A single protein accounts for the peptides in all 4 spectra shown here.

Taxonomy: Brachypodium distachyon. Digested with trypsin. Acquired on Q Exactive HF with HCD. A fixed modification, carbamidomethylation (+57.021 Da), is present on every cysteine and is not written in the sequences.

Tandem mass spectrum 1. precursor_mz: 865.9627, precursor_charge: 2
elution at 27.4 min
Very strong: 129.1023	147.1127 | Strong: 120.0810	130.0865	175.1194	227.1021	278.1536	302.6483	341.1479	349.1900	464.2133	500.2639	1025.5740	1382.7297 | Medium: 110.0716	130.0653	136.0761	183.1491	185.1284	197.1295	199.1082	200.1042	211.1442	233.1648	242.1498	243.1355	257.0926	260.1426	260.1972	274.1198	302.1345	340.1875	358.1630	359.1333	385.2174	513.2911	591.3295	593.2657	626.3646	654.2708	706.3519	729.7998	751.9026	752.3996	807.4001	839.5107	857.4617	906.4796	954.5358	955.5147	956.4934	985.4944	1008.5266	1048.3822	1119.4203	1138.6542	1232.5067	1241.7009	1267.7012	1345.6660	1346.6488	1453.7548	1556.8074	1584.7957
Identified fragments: y1 +K = 147.11, y2 +M = 278.15, y3 +A = 349.19, y4 +D = 464.21, y5 +E = 593.27, y6 +L = 706.35, y14^2 = 751.90, b3 +LDR = 385.22, b5 +IQ = 626.36, b9 = 954.54, b10 +A = 1025.57, b10^2 = 513.29, b11 +L = 1138.65, b12 +E = 1267.70, b13 +D = 1382.73, b14 +A = 1453.75, b15 +M = 1584.80, y1-H2O = 129.10, y1-NH3 = 130.09, y2-H2O = 260.14, a15 = 1556.81, int AGL = 242.15, int LED = 358.16, y14^2 iso1 = 752.40
Peptide call: LDRIQAGLSALEDAMK
Posterior probability: 0.99

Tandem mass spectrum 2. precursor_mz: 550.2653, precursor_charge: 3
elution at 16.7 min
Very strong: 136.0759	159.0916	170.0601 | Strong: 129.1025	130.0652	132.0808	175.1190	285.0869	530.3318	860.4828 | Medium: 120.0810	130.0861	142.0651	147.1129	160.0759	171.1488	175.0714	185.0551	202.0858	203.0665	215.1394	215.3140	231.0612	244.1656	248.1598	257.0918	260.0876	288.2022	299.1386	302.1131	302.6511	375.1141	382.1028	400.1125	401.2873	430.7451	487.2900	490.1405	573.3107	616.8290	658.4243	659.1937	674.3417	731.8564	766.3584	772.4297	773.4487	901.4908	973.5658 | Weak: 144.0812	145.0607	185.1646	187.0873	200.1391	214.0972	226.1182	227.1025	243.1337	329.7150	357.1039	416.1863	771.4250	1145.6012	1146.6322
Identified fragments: y1 +R = 175.12, y2 +I = 288.20, y3 +I = 401.29, y4 +E = 530.33, y5 +K = 658.42, y5^2 = 329.72, y6 +D = 773.45, y7 +S = 860.48, y7^2 = 430.75, y8 +L = 973.57, y8^2 = 487.29, y10^2 +GD = 573.31, y11^2 +S = 616.83, y12^2 +D = 674.34, y13^2 +D = 731.86, b2 +WD = 302.11, int DSG = 260.09, int DDSG = 375.11, imm(W) = 159.09
Peptide call: WDDSGDLSDKEIIR
Posterior probability: 0.99

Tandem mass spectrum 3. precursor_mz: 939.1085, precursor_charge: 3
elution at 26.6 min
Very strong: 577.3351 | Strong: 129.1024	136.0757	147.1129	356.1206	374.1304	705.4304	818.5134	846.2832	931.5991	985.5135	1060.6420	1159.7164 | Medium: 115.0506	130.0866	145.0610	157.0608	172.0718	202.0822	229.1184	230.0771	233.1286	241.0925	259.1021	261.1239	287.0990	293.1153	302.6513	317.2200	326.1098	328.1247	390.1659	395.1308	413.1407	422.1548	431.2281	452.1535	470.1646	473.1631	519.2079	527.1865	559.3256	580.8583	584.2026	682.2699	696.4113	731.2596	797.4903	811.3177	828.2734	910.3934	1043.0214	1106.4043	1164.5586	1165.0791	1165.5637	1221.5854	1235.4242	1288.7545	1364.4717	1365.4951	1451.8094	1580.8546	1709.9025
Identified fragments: y1 +K = 147.11, y3 +GI = 317.22, y5 +PY = 577.34, y6 +K = 705.43, y7 +L = 818.51, y8 +I = 931.60, y9 +E = 1060.64, y10 +V = 1159.72, y11 +E = 1288.75, y12 +Y = 1451.81, y13 +E = 1580.85, y14 +E = 1709.90, y16^2 +PY = 985.51, y17^2 +D = 1043.02, y20^2 +GGE = 1164.56, y22^2 +GG = 1221.59, b2 +SG = 145.06, b3 +G = 202.08, b4 +G = 259.10, b5 +D = 374.13, b10 = 731.26, b11 +D = 846.28, b13 +PY = 1106.40, y1-H2O = 129.10, y1-NH3 = 130.09, b4-H2O = 241.09, b5-H2O = 356.12, b6-H2O = 413.14, b7-H2O = 470.16, b8-H2O = 527.19, b9-H2O = 584.20, b11-H2O = 828.27, int GG = 115.05, int GGG = 172.07, int EV = 229.12, int GGD = 230.08, int PY-CO = 233.13, int PY = 261.12, int GGGD = 287.10, int YE = 293.12, int PYE = 390.17, int YEE = 422.15, int PYGI = 431.23, int PYEE = 519.21, int PYEEY = 682.27, int PYEEYE = 811.32, imm(Y) = 136.08
Peptide call: SGGGDGGGGEDPYEEYEVEILKPYGIK
Posterior probability: 0.99

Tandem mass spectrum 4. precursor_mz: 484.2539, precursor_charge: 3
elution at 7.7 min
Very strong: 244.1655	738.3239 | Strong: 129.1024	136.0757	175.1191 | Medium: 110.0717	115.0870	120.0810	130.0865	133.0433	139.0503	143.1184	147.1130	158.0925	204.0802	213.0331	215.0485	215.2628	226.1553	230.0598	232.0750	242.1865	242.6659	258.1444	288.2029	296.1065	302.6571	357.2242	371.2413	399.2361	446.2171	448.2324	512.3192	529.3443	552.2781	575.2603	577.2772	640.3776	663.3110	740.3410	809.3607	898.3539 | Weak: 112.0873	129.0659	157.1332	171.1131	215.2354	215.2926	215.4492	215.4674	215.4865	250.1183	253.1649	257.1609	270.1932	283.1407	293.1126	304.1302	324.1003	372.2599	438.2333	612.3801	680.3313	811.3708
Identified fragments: y1 +K = 147.11, y3 +YQ = 438.23, y4 +N = 552.28, y5 +Q = 680.33, y6 +M = 811.37, b2 +LR = 270.19, b3 +E = 399.24, b4 +I = 512.32, b5 +Q = 640.38, y1-H2O = 129.10, y1-NH3 = 130.09, y2-H2O = 257.16, y2-NH3 = 258.14, y5-NH3 = 663.31, b2-NH3 = 253.16, a3 = 371.24, a5 = 612.38, imm(R-NH3) = 112.09, imm(Y) = 136.08
Peptide call: LREIQMQNYQK
Posterior probability: 0.99

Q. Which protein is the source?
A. PDZ domain-containing protein (LOC100821847, I1H3B2).

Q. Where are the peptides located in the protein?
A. SGGGDGGGGEDPYEEYEVEILKPYGIK (73-99), WDDSGDLSDKEIIR (173-186), LREIQMQNYQK (198-208), LDRIQAGLSALEDAMK (266-281).

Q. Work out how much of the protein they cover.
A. 20% (68 of 334 residues).